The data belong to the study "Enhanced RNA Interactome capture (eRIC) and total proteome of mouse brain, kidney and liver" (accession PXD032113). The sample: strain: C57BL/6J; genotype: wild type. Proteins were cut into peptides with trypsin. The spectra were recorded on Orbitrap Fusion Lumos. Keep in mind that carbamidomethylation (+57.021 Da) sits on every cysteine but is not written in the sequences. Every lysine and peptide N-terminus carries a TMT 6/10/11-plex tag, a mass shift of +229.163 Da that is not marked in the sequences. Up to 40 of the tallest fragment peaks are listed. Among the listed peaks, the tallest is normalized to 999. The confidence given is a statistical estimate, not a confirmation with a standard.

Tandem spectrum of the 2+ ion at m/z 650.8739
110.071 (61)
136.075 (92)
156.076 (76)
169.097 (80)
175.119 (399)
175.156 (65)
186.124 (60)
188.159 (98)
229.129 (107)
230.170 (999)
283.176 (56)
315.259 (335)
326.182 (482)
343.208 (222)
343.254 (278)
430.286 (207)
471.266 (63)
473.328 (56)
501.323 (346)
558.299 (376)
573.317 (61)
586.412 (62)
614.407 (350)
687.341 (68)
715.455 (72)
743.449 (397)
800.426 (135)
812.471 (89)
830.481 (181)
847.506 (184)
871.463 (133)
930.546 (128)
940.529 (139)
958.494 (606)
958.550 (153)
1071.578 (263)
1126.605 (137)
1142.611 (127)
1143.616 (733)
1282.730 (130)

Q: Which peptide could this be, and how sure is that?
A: ISALESQPAR
Probability correct: 99%

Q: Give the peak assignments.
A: 230.170 -> whole tag; 958.494 -> y9; 326.182 -> y3-NH3; 175.119 -> y1; 743.449 -> b5; 558.299 -> y5; 614.407 -> b4; 501.323 -> b3; 315.259 -> a1; 343.254 -> b1; 343.208 -> y3; 430.286 -> b2; 830.481 -> b6; 940.529 -> b7-H2O; 800.426 -> y7; 871.463 -> y8; 229.129 -> y2-NH3; 812.471 -> b6-H2O; 169.097 -> PA internal; 715.455 -> a5; 687.341 -> y6; 471.266 -> y4; 586.412 -> a4; 473.328 -> a3

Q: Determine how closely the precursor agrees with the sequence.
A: The deviation from the calculated m/z of 650.8748 is -1.3 ppm.